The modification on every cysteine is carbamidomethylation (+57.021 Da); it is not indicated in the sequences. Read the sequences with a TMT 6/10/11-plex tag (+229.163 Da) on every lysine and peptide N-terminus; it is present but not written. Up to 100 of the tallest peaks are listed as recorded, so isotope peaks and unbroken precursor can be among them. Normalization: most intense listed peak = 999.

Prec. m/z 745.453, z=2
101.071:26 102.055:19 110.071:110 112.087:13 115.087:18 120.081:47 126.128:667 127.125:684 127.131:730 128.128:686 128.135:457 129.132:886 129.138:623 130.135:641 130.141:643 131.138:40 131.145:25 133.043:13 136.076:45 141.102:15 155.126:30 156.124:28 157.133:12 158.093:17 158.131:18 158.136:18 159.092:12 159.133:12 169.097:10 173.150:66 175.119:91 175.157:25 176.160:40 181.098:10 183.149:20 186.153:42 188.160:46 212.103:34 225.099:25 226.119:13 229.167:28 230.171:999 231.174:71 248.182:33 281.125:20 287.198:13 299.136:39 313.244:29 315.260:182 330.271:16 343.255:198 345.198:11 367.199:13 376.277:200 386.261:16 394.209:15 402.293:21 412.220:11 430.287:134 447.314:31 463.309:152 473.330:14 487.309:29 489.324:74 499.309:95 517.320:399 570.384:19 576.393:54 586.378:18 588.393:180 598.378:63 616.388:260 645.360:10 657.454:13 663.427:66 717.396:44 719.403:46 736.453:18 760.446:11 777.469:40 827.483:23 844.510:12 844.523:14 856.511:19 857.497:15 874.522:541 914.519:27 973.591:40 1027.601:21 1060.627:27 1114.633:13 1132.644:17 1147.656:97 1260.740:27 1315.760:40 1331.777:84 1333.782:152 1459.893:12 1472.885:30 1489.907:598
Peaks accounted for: 376.28 [y1 +K]; 463.31 [y2 +S]; 576.39 [y3 +L]; 663.43 [y4 +S]; 777.47 [y5 +N]; 874.52 [y6 +P]; 973.59 [y7 +V]; 1060.63 [y8 +S]; 1147.66 [y9 +S]; 343.26 [b1 +I]; 430.29 [b2 +S]; 517.32 [b3 +S]; 616.39 [b4 +V]; 827.48 [b6 +PN]; 914.52 [b7 +S]; 1027.60 [b8 +L]; 1114.63 [b9 +S]; 760.45 [y5-NH3]; 856.51 [y6-H2O]; 857.50 [y6-NH3]; 499.31 [b3-H2O]; 598.38 [b4-H2O]; 315.26 [a1]; 402.29 [a2]; 489.32 [a3]; 588.39 [a4]; 736.45 [prec-H2O++]; 1489.91 [prec]; 212.10 [int(PN)]; 281.13 [int(PNS-H2O)]; 299.14 [int(PNS)]; 412.22 [int(PNSL)]; 230.17 [tag ion]; 126.13 [reporter ion]; 127.13 [reporter ion]; 127.13 [reporter ion]; 128.13 [reporter ion]; 128.14 [reporter ion]; 129.13 [reporter ion]; 129.14 [reporter ion]; 130.14 [reporter ion]; 130.14 [reporter ion]; 131.14 [reporter ion]; 131.15 [reporter ion]; 231.17 [tag ion iso1]
Match: ISSVPNSLSK (confident, 99%)
Formula: C60[13C]8H118N14[15N]2O20
Calculated monoisotopic mass: 1488.8917 Da
Share of listed intensity explained: 87%
Backbone bonds with an ion: 9 of 9
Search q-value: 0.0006
Taxon: Homo sapiens
Measured neutral mass: 1488.891 Da

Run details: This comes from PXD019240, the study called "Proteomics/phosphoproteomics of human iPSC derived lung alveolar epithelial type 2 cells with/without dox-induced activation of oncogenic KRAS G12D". The sample comes from Homo sapiens. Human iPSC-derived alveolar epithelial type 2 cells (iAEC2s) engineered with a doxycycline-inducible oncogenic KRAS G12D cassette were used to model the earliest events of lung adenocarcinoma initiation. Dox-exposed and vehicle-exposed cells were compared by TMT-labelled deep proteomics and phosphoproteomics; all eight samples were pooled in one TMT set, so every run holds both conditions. Conditions of this sample: strain: iPSC line with NKX2-1 GFP and SFTPC tdTomato reporters; material: iPSC-derived alveolar epithelial type 2 cells; genotype: doxycycline-inducible KRAS G12D in AAVS1; extract: whole proteome; tmt mix: doxycycline vs vehicle. Enzyme used for proteolysis: trypsin. Recorded on Q Exactive HF-X. Fragments with a clear isotope pattern were recalculated as singly charged ions.